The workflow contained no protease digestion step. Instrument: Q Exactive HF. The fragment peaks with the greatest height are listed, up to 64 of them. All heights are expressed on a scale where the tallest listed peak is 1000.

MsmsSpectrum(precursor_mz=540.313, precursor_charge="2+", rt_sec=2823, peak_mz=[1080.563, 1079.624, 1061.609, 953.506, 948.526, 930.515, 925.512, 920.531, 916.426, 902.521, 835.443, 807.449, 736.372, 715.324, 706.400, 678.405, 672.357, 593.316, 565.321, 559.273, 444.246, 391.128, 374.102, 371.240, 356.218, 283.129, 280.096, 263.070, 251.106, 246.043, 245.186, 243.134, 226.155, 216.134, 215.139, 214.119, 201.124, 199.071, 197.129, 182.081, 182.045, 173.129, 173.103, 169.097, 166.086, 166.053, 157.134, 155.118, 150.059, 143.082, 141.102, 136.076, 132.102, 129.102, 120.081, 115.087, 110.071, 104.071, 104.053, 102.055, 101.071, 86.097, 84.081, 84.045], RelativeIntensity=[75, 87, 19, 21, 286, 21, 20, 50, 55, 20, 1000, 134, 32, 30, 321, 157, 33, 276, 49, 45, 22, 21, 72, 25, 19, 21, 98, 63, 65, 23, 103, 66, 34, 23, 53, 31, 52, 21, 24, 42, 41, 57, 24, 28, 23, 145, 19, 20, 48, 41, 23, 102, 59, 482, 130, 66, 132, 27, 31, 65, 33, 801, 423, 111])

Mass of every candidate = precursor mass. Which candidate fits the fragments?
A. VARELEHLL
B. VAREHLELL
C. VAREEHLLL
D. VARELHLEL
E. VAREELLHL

Choice B (VAREHLELL).

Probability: 98%
Fragment ions:
84.045 → imm(E-18)
86.097 → imm(L/I)
102.055 → imm(E)
110.071 → imm(H)
132.102 → y1
215.139 → LE-28 internal
243.134 → LE internal
245.186 → y2
356.218 → y3-18
565.321 → a5
593.316 → b5
678.405 → a6
706.400 → b6
807.449 → a7
835.443 → b7
920.531 → a8
930.515 → b8-18
948.526 → b8
1079.624 → precursor